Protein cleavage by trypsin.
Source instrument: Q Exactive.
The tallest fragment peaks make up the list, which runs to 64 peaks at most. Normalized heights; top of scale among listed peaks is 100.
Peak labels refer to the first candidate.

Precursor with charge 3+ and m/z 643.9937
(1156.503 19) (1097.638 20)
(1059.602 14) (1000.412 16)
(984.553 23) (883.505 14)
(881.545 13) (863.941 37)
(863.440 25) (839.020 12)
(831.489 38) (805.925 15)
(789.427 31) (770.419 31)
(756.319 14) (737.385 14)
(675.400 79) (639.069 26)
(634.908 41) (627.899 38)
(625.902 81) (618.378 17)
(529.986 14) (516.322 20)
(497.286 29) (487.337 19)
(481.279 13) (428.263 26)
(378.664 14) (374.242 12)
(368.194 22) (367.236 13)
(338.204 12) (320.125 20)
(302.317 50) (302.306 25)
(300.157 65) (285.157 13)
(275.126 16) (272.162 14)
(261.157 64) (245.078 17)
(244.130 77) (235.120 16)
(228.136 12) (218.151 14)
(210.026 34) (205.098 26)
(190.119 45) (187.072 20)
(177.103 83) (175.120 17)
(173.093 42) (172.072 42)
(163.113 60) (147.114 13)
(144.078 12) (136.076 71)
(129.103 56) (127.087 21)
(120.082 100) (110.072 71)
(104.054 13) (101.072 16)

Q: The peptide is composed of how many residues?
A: 17 residues.

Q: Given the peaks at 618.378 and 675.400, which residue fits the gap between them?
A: Peak-to-peak difference 57.022; matches glycine (G), residue mass 57.021.

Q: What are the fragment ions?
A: y1 at 147.114 | y4 at 487.337 | y5 at 618.378 | y6 at 675.400 | y6 2+ at 338.204 | y8 at 831.489 | y10 at 1059.602 | y14 2+ at 805.925 | y15 2+ at 863.440 | b2 at 205.098 | b3 at 320.125 | b8 at 1000.412 | b10 at 1156.503 | y1-H2O at 129.103 | a2 at 177.103 | imm. M at 104.054 | imm. F at 120.082 | imm. Y at 136.076 | y15 2+ M+1 at 863.941

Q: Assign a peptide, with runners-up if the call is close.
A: GFDEYMKEVGVGMALRK
Certainty: very high, 99%

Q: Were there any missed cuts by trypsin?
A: The sequence shows 2: after K7 and R16.